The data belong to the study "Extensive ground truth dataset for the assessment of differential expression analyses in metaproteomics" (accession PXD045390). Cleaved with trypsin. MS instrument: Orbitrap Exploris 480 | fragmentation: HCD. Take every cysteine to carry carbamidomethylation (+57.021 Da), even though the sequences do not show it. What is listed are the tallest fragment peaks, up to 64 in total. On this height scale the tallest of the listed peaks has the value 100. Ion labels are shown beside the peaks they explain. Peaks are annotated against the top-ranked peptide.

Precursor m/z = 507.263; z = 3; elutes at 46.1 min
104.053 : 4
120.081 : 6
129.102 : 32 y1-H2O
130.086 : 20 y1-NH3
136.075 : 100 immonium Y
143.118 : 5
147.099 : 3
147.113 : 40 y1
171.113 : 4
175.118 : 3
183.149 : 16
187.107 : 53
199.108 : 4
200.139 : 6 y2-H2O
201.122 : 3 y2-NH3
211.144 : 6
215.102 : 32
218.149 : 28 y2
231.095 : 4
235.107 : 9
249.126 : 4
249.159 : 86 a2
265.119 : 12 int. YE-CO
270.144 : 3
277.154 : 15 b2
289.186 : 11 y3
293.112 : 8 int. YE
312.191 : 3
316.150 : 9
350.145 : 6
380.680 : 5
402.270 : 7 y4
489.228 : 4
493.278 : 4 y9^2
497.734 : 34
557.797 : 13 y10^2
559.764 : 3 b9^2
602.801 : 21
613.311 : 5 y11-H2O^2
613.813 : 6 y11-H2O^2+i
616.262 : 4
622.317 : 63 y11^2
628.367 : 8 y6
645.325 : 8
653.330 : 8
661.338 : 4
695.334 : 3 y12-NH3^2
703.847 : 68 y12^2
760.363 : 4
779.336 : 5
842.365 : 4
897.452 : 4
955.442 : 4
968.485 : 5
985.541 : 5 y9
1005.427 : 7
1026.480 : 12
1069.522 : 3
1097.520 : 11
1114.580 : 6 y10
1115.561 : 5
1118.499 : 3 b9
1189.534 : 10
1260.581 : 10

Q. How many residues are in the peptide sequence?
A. The peptide is 13 residues long.

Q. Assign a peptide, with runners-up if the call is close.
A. IYEENSRPELAAK
How sure: very strong, 99%
Other possibilities: -

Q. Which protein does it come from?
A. GatB/Yqey family protein (RL3410, Q1MDS9, Rhizobium johnstonii), residues 69 to 81 (shared; other genes: 13).

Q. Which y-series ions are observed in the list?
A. y1, y2, y3, y4, y6, y9, y10, y11 and y12.

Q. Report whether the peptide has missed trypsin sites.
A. None.

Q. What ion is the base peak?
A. m/z: 136.075 | Ion: immonium Y | Description: the immonium ion of tyrosine